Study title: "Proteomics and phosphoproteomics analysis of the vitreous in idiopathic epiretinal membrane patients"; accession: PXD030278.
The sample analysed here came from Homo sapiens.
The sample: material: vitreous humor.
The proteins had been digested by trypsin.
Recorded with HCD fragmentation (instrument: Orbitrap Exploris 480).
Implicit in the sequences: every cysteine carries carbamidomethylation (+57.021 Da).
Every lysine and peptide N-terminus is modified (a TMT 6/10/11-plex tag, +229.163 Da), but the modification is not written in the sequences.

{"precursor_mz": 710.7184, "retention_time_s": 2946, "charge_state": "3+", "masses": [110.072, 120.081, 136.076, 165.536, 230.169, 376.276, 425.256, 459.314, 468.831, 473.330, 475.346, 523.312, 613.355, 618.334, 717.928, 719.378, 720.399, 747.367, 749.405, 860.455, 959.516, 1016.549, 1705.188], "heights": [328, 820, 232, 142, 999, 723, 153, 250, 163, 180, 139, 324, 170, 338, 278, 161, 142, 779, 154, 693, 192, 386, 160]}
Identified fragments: cleaved tag (230.17); b5 (747.37); y1 (376.28); b6 (860.46); b8 (1016.55); b4 (618.33); y2 (523.31); y2-CH4SO (459.31); Y immonium (136.08); b7 (959.52); a5 (719.38)
Shortlist:
#1 SSVDELVGIDYSLM[+15.9949]K, probability 99%
Modifications: oxidation on M14
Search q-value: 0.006
Organism: Homo sapiens
Order not fixed by the main ion series: S1-D4, I9-L13